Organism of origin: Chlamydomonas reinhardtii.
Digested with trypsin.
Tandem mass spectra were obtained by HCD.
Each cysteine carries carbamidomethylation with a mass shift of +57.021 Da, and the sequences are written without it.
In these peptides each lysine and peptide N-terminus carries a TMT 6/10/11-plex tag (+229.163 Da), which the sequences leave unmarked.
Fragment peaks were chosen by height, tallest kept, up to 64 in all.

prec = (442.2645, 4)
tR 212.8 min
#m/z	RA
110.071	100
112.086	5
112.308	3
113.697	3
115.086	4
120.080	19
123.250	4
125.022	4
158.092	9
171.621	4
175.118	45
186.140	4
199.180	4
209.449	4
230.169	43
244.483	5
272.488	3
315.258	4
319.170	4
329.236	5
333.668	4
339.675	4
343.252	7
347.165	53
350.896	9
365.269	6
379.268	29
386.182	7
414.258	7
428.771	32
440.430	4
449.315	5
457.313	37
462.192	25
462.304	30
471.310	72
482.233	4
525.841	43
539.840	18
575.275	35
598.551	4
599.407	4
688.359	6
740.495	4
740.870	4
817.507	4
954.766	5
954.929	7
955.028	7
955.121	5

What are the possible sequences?
LGKPSHLLDGDR
How sure: 99%

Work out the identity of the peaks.
110.071: Imm-H; 112.086: Imm-R-NH3; 158.092: y1-NH3+; 175.118: y1+; 230.169: cleaved tag; 315.258: a1+; 343.252: b1+; 347.165: y3+; 379.268: b3++; 462.192: y4+; 462.304: b5-H2O++; 471.310: b5++; 539.840: b6++; 575.275: y5+; 688.359: y6+

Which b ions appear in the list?
b1, b3, b5 and b6.

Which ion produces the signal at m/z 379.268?
The signal at m/z 379.268 corresponds to b3++, namely the first 3 residues (LGK), charge 2+.

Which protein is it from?
RIB72 protein (CHLRE_02g091700v5, Q8LKK4), residues 250 to 261.

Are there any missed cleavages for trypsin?
Zero missed sites.